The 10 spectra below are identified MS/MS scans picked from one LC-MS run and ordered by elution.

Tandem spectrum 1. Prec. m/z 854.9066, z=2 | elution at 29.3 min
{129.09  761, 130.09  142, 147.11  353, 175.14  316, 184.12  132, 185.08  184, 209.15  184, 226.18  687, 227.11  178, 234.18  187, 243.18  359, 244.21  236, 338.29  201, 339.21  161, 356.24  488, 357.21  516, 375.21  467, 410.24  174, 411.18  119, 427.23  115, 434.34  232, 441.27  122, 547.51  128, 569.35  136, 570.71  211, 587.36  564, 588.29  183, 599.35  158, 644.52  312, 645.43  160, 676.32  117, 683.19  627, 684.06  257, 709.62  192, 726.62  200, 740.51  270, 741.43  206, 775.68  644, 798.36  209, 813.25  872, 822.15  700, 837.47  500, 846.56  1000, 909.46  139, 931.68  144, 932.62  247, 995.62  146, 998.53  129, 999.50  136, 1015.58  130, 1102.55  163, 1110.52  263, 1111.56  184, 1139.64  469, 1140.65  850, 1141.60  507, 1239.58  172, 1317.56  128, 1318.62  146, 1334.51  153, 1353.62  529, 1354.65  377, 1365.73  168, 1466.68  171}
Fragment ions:
y1 +K	147.11
y2 +S	234.18
y4 +SL	434.34
y5 +L	547.51
y6 +E	676.32
y9 +CTD	995.62
y10 +D	1110.52
y11 +E	1239.58
y12 +N	1353.62
y13 +I	1466.68
y14++ +K	798.36
b2 +NK	243.18
b3 +I	356.24
b5 +NE	599.35
y1-H2O	129.09
b2-NH3	226.18
b3-H2O	338.29
y10 iso1	1111.56
y12 iso1	1354.65
Putative IDs: {"NKINEDCTDELSLSK": "99%"}
Elemental formula: C69H117N19O29S
Precursor mass error: +0.1 ppm
Bond coverage: 11 of 14
Order not fixed by the main ion series: C7-D9, S12-L13

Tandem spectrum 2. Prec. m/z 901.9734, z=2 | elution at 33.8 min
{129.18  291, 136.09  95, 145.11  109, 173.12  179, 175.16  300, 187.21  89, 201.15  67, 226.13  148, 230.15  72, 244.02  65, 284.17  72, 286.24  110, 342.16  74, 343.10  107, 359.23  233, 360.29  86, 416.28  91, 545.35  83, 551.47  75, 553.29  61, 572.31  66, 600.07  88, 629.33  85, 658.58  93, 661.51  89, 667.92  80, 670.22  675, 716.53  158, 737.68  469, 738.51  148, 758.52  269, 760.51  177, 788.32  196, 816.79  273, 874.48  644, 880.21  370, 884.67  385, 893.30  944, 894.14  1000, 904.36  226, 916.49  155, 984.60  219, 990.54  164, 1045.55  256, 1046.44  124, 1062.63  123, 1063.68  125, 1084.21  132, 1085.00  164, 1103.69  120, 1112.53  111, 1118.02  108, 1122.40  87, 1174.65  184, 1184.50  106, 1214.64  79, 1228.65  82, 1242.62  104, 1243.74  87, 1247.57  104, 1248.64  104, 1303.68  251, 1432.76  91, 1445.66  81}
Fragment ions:
y1 +R	175.16
y9	1045.55
y10 +E	1174.65
y11 +E	1303.68
y12 +E	1432.76
b5	629.33
b8 +ELL	984.60
a2	230.15
b6 or b13++	758.52
precursor-H2O++	893.30
y9 iso1	1046.44
Putative IDs: {"KELEEELLLSSEDLR": "99%"}
Elemental formula: C77H131N19O30
Precursor mass error: +0.7 ppm
Bond coverage: 6 of 14
Order not fixed by the main ion series: K1-L3, L9-L14

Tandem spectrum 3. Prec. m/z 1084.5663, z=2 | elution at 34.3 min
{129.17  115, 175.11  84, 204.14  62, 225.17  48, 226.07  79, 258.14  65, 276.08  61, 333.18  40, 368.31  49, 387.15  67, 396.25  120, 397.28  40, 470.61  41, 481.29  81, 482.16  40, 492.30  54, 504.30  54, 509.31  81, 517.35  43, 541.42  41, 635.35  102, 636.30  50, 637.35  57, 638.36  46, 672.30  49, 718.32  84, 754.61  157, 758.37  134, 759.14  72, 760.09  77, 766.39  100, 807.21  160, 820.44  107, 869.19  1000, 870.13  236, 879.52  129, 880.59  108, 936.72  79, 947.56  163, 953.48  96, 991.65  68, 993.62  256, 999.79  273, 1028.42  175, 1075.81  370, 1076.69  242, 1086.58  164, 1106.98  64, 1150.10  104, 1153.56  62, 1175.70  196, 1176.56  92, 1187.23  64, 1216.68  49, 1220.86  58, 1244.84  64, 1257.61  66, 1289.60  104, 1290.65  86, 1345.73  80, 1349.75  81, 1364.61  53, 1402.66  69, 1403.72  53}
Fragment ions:
y2 +EK	276.08
y4 +VE	504.30
y5 +M	635.35
y7 +GK	820.44
y10 +PEE	1175.70
y11 +N	1289.60
y12 +L	1402.66
y17++	999.79
b4	396.25
b5 +L	509.31
b6 +K	637.35
b8 +EL	879.52
b9 +N	993.62
y1-H2O	129.17
y2-H2O	258.14
y3-H2O	387.15
b5-NH3	492.30
a4	368.31
a5	481.29
b7 or y13++	766.39
precursor-H2O++	1075.81
b4 iso1	397.28
y5 iso1	636.30
y10 iso1	1176.56
y11 iso1	1290.65
y12 iso1	1403.72
Putative IDs: {"IGPQLKELNPEEGKMVEEK": "99%"}
Elemental formula: C94H158N24O32S
Precursor mass error: -0.7 ppm
Bond coverage: 11 of 18
Order not fixed by the main ion series: I1-G2, P3-Q4, P10-E12, G13-K14, V16-E17, E18-K19

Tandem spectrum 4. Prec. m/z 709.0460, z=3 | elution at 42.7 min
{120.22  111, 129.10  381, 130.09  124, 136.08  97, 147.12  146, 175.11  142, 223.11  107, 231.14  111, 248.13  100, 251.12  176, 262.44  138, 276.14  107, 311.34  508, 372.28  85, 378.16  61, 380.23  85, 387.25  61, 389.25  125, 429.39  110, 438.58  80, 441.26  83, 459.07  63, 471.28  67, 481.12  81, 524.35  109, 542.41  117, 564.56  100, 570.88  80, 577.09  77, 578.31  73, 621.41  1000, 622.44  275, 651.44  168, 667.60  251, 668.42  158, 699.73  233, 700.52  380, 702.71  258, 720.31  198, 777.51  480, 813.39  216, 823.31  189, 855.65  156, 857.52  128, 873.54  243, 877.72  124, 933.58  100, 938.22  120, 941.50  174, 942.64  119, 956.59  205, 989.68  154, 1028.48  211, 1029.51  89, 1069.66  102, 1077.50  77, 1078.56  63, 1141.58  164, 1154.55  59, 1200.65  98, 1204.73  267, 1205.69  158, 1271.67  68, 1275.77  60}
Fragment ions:
y1 +R	175.11
y3 +VL	387.25
y4 +H	524.35
y5 +P	621.41
y5++	311.34
y7 +GV	777.51
y7++	389.25
y9 +GV	933.58
y12 +PSS	1204.73
y13 +A	1275.77
y14++ +K	702.71
y17++ +GLA	823.31
y18++ +T	873.54
y19++ +E	938.22
y20++ +C	989.68
b2 +FC	251.12
b3 +E	380.23
b4 +T	481.12
a2	223.11
b6 or b20+++	651.44
y5 iso1	622.44
y12 iso1	1205.69
Putative IDs: {"FCETGLAKAPSSGVGVPHVLR": "99%"}
Elemental formula: C94H153N27O27S
Precursor mass error: +0.6 ppm
Bond coverage: 13 of 20
Order not fixed by the main ion series: G5-A7, P10-S12, G13-V14, G15-V16, V19-L20

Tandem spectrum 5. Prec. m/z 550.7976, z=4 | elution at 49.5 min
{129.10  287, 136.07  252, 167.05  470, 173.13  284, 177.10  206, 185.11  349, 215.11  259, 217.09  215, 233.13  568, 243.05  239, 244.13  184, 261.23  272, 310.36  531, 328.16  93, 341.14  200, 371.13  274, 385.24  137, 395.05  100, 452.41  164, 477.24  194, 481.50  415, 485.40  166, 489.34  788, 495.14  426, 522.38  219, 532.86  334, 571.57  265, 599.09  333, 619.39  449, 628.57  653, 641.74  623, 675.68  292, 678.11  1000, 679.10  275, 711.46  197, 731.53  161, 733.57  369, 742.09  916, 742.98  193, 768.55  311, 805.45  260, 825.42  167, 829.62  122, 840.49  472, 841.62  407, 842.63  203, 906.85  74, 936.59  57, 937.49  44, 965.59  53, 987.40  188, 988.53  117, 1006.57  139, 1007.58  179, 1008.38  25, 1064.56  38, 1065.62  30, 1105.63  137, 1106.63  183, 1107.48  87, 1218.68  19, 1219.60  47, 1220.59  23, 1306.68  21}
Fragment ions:
y3 +IPR	385.24
y4 +H	522.38
y5 +P	619.39
y5++	310.36
y7 +PL	829.62
y10++ +GRV	571.57
y11++ +N	628.57
y12++ +V	678.11
y12+++	452.41
y13++ +Q	742.09
y13+++	495.14
y14+++ +I	532.86
y16++ +ES	906.85
b2 +EM	261.23
b2-H2O	243.05
b3-H2O	371.13
a2	233.13
Putative IDs: {"EMQESIQVNGRVPLPHIPR": "99%"}
Elemental formula: C95H158N30O28S
Precursor mass error: +1.4 ppm
Bond coverage: 11 of 18
Order not fixed by the main ion series: E1-M2, E4-S5, G10-V12, P13-L14, I17-R19

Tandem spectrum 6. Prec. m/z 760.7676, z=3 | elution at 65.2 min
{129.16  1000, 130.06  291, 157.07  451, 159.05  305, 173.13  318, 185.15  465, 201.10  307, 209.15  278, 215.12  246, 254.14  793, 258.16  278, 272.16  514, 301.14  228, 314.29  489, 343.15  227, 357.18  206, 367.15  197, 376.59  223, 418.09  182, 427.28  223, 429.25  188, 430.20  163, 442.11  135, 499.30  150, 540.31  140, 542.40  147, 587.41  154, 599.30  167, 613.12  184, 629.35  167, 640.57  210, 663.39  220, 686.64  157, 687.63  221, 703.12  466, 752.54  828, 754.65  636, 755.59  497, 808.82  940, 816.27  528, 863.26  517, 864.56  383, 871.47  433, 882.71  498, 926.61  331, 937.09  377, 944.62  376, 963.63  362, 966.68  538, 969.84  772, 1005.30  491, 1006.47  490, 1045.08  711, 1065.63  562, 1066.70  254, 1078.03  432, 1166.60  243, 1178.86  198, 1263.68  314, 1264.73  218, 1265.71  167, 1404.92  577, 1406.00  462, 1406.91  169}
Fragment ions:
y3 +GPK	301.14
y4 +K	429.25
y4++	215.12
y5 +I	542.40
y7 +PL	752.54
y9 +TI	966.68
y10 +V	1065.63
y11 +L	1178.86
y13 +PE	1404.92
y13++	703.12
y17++	882.71
y19++ +SS	969.84
y20++ +A	1005.30
b2 +AS	159.05
b3 +L	272.16
b4 +A	343.15
y1-H2O	129.16
b3-H2O	254.14
b6-H2O	499.30
b13-H2O++	599.30
y10 iso1	1066.70
y13 iso1	1406.00
Putative IDs: {"ASLASSGSSQPELVTIPLIKGPK": "99%"}
Elemental formula: C101H174N26O33
Precursor mass error: +3.2 ppm
Bond coverage: 12 of 22
Order not fixed by the main ion series: A1-S2, G7-Q10, P11-E12, T15-I16, P17-L18, G21-K23

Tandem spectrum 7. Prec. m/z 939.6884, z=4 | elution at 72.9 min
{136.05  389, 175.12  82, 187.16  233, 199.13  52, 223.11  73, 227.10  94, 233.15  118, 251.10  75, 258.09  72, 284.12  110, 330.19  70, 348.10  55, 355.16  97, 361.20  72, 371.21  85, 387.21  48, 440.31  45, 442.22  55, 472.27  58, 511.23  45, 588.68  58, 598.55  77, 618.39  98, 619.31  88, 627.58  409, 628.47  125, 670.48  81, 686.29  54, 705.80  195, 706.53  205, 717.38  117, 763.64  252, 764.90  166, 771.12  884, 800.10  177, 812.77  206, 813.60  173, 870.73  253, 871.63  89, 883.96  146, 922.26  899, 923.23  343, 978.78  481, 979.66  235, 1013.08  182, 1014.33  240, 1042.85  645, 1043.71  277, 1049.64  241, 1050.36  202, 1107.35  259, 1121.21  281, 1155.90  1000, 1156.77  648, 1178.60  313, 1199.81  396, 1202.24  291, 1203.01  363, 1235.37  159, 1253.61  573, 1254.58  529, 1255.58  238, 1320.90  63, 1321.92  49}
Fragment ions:
y1 +R	175.12
y13++	763.64
y15++ +DV	870.73
y16++ +C	922.26
y17++ +L	978.78
y18++ +A	1014.33
y19++ +G	1042.85
y20++ +E	1107.35
y21++ +P	1155.90
y21+++	771.12
y22+++ +S	800.10
b2 +YS	251.10
b3 +P	348.10
b4 +Y	511.23
b2-H2O	233.15
b3-H2O	330.19
b11-H2O	1178.60
a2	223.11
y11++ or y18-H2O+++	670.48
Y immonium	136.05
Putative IDs: {"YSPYSSSSSSYYSPEGALCDVDAYGTVQLRPLHR": "99%"}
Elemental formula: C165H243N43O56S
Precursor mass error: +0.9 ppm
Bond coverage: 13 of 33
Order not fixed by the main ion series: Y1-S2, S5-Y12, D20-V21, D22-H33

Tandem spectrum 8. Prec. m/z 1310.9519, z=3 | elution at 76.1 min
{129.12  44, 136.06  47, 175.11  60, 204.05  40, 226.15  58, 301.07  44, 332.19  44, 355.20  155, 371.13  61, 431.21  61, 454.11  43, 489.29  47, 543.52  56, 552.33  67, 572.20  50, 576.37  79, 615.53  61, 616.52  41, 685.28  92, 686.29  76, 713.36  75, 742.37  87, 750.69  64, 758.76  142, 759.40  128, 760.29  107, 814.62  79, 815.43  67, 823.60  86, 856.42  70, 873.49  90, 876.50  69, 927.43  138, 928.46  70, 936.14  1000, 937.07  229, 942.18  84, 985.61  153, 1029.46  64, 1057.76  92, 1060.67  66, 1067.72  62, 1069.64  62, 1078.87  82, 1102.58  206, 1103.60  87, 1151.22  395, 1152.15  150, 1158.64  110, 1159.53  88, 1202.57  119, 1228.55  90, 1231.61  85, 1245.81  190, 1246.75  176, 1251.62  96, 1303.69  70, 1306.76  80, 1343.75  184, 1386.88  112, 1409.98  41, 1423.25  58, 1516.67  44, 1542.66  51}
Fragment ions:
y1 +R	175.11
y4 +SNL	489.29
y5 +S	576.37
y6 +H	713.36
y7 +Y	876.50
y10 +EPE	1231.61
y13 +PTS	1516.67
y14++ +E	823.60
y16++ +PQ	936.14
y20++	1151.22
y25++	1386.88
b9	873.49
b14	1343.75
b4-H2O	371.13
b6-H2O	572.20
b7-H2O	685.28
b8-H2O	742.37
b9-NH3	856.42
b13-H2O	1228.55
y9 or y19++	1102.58
Y immonium	136.06
Putative IDs: {"EVGCSNLGISQASPSSLPSFVPQEPTSEPEYHSSNLR": "90%"}
Elemental formula: C168H260N46O61S
Precursor mass error: -1.0 ppm
Bond coverage: 13 of 36
Order not fixed by the main ion series: E1-I9, S10-A12, S13-P14, S15-L17, P18-V21, P22-Q23, P25-S27, E28-E30, S34-L36

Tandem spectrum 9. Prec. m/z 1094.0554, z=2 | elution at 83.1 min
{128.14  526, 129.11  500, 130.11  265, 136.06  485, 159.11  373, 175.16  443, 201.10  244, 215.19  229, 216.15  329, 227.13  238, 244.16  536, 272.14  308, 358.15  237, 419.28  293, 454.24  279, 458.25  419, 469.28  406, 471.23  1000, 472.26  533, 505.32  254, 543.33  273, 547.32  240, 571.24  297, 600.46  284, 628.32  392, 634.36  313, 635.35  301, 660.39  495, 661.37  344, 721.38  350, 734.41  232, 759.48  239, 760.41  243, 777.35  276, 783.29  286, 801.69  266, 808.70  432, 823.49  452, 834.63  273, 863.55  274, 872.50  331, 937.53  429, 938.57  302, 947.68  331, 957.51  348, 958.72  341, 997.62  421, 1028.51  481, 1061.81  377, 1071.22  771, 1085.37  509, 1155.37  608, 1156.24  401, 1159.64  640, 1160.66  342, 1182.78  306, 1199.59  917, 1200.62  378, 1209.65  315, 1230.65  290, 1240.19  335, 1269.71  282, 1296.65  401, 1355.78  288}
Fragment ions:
y4	505.32
y6 +CL	721.38
y7 +L	834.63
y8 +I	947.68
y10 +PD	1159.64
y11 +A	1230.65
b5	571.24
b8 +KEE	957.51
b9 +A	1028.51
y5-H2O	600.46
b4-H2O	454.24
a5	543.33
precursor-H2O++	1085.37
W immonium	159.11
y10 iso1	1160.66
Putative IDs: {"GLDWVKEEAPDILCLQETK": "90%"}
Elemental formula: C97H155N23O32S
Precursor mass error: +1.5 ppm
Bond coverage: 7 of 18
Order not fixed by the main ion series: G1-V5, K6-E8, P10-D11, C14-L15, Q16-K19

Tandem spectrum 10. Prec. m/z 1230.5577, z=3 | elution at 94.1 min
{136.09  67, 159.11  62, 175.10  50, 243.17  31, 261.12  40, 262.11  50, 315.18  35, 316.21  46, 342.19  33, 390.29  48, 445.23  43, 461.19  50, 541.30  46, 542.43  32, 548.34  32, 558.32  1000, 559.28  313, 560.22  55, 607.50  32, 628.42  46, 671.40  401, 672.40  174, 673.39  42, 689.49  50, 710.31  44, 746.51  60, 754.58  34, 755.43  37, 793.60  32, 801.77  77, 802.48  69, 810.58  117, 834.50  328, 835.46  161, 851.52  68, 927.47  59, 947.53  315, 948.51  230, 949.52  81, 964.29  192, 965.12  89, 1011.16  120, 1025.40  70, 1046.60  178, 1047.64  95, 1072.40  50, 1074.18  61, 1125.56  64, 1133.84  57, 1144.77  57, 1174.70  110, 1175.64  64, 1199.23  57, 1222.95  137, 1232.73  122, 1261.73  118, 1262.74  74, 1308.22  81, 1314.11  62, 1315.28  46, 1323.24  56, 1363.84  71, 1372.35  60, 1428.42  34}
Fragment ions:
y1 +R	175.10
y2 +S	262.11
y3 +Q	390.29
y4 +A	461.19
y5 +P	558.32
y6 +L	671.40
y7 +Y	834.50
y8 +L	947.53
y9 +V	1046.60
y10 +Q	1174.70
y11 +S	1261.73
b9	927.47
b13++	689.49
b14++ +N	746.51
b15++ +Q	810.58
b7-NH3	710.31
Y immonium	136.09
W immonium	159.11
y5 iso1	559.28
y6 iso1	672.40
y7 iso1	835.46
y8 iso1	948.51
y9 iso1	1047.64
y10 iso1	1175.64
y11 iso1	1262.74
Putative IDs: {"QGMSHGELSSEAYNQVWEECYSQVLYLPAQSR": "99%"}
Elemental formula: C160H237N43O54S2
Precursor mass error: -1.3 ppm
Bond coverage: 15 of 31
Order not fixed by the main ion series: Q1-S9, S10-Y13, V16-Y21

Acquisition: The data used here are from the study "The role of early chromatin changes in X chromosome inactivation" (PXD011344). Organism: Mus musculus. Protease: trypsin. Mass spectrometer: Orbitrap Fusion. Fragmentation method: HCD. Expect fragment mass errors of up to 0.5 m/z.